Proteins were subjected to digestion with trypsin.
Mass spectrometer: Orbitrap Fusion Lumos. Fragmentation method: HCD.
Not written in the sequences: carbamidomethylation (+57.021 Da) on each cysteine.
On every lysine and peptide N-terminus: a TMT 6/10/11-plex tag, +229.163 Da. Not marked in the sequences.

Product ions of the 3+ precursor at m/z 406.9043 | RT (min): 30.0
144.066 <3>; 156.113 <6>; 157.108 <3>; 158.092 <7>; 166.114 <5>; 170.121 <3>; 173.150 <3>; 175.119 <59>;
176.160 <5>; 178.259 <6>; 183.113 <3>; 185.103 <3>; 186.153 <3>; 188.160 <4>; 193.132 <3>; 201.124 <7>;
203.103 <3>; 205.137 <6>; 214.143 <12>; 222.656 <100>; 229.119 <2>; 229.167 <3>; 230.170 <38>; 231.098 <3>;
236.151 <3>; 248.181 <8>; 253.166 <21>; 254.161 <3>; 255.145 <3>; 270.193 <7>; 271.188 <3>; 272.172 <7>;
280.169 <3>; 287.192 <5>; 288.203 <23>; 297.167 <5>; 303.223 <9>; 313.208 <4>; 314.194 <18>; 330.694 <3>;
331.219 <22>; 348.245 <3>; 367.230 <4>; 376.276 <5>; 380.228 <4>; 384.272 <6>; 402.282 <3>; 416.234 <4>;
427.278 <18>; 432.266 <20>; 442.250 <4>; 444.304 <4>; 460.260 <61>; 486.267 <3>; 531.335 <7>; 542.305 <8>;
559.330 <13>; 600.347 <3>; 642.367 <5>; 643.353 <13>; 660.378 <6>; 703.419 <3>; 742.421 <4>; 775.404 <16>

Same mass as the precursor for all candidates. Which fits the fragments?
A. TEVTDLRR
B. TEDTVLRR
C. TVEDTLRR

A
For the b and y ions, the match counts are 12 for A, 8 for B and 9 for C.

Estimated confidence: 0.99
Ion assignments: y1-18 157.108, y1-17 158.092, y2^2 166.114, y1 175.119, int VT-18 183.113, int VT 201.124, y3-17^2 214.143, y3^2 222.656, int EV 229.119, cleaved tag 230.170, int LR 270.193, y4^2 280.169, a1 303.223, y2-18 313.208, y2-17 314.194, y5^2 330.694, b1 331.219, y6^2 380.228, y3-17 427.278, a2 432.266, b2-18 442.250, y3 444.304, b2 460.260, int TDLR 486.267, a3 531.335, y4-17 542.305, b3 559.330, b4-18 642.367, y5-17 643.353, b4 660.378, y6-17 742.421, b5 775.404